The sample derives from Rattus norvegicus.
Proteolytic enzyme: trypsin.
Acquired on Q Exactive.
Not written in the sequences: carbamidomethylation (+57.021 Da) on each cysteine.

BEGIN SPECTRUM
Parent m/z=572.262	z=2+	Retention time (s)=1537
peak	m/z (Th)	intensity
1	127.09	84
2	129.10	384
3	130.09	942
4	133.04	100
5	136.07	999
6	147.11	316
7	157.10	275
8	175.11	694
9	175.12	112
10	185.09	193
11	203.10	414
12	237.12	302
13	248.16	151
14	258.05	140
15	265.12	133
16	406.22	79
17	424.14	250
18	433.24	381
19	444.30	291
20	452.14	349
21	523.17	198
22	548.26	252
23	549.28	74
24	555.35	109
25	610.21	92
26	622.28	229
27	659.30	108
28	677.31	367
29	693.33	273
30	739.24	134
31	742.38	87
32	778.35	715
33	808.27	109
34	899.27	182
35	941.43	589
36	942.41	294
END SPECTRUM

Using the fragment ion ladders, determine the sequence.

The precursor at m/z 572.262 with charge 2+ has a neutral mass of 1142.509 Da.

y series, C-terminal residue first, counted from water plus a proton (19.018):
y1 147.11: +128.09 = K
y2 248.16: +101.05 = T
y4 433.24: +185.08 = possibly A + N, or G + Q
y5 548.26: +115.02 = D
y6 677.31: +129.05 = E
y7 778.35: +101.04 = T
y8 941.43: +163.08 = Y
Going from the last y ion to the whole peptide (MH+): 202.09 = possibly A + M, or T + T

That gives {202.09}YTED{185.08}TK; these steps do not settle the rest.

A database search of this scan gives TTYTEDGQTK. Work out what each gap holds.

The gap of 202.09 is TT, calculated 202.095.
The gap of 185.08 is GQ, calculated 185.080.
The whole peptide comes to 1142.509 Da, against 1142.509 measured.

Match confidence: 0.99
Fragment matches: y1 147.11, y2 248.16, y4 433.24, y5 548.26, y6 677.31, y7 778.35, y8 941.43, b2 203.10, y1-H2O 129.10, y1-NH3 130.09, y6-H2O 659.30, b2-H2O 185.09, a2 175.11, internal TY-CO 237.12, internal TY 265.12, Y immonium 136.07